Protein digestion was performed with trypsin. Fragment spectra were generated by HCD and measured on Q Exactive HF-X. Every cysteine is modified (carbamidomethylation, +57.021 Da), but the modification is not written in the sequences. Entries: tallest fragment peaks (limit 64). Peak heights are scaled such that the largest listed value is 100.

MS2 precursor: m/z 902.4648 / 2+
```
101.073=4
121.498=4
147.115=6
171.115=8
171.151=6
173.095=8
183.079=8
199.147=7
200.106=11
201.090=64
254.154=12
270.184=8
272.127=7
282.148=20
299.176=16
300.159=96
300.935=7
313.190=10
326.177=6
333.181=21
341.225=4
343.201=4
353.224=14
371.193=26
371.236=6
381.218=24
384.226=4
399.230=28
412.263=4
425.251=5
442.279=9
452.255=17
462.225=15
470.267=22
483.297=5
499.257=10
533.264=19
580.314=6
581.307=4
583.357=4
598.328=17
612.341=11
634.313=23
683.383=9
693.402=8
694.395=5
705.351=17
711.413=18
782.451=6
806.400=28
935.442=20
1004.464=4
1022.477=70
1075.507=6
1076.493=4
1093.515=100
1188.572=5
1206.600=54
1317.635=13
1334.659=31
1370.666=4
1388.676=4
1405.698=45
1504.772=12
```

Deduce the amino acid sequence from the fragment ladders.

Neutral mass 1802.915 Da (precursor m/z 902.4648, 2+).

y-ion ladder, read starting at the C-terminus, from H2O plus a proton (19.018):
y1 147.115: +128.097 = K
y? 333.181: +186.066 = a gap (could be W, or A + D, or E + G, in either order)
y? 462.225: +129.044 = E
y? 533.264: +71.039 = A
y? 634.313: +101.049 = T
y? 705.351: +71.038 = A
y? 806.400: +101.049 = T
y? 935.442: +129.042 = E
y? 1022.477: +87.035 = S
y? 1093.515: +71.038 = A
y? 1206.600: +113.085 = L/I
y? 1334.659: +128.059 = Q
y? 1405.698: +71.039 = A
y? 1504.772: +99.074 = V
Spacing between the final y ion and MH+: 299.15 = a gap (could be L/I + W, in either order)

Start at 1.007 (a proton) and follow the b series from the N-terminus:
b2 201.090: +200.083 = a gap (could be A + E, in either order)
b3 300.159: +99.069 = V
b4 399.230: +99.071 = V
b5 470.267: +71.037 = A
b6 598.328: +128.061 = Q
b7 711.413: +113.085 = L/I
b8 782.451: +71.038 = A

These steps get as far as [gap 200.083]VVAQLASETATAE[gap 186.066]K, leaving the gaps open. Mass does not tell L from I, so L stands for either.

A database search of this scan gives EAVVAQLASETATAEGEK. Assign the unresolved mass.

EA weighs 200.080, for the gap of 200.083.
GE weighs 186.064, for the gap of 186.066.
Its calculated mass is 1802.890 Da, and the precursor gives 1802.915.

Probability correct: 99%
Fragment assignments:
101.073 imm(Q)
147.115 y1
171.115 int AV
171.151 int VV-CO
173.095 a2
183.079 b2-H2O
199.147 int VV
200.106 int AQ
201.090 b2
270.184 int AVV
282.148 b3-H2O
299.176 int VAQ
300.159 b3
313.190 int AQL
333.181 y3
341.225 int AVVA
371.236 a4
381.218 b4-H2O
384.226 int AQLA
399.230 b4
412.263 int VAQL
452.255 b5-H2O
462.225 y4
470.267 b5
533.264 y5
580.314 b6-H2O
581.307 b6-NH3
598.328 b6
634.313 y6
693.402 b7-H2O
705.351 y7
711.413 b7
782.451 b8
806.400 y8
935.442 y9
1004.464 y10-H2O
1022.477 y10
1075.507 y11-H2O
1076.493 y11-NH3
1093.515 y11
1206.600 y12
1317.635 y13-NH3
1334.659 y13
1388.676 y14-NH3
1405.698 y14
1504.772 y15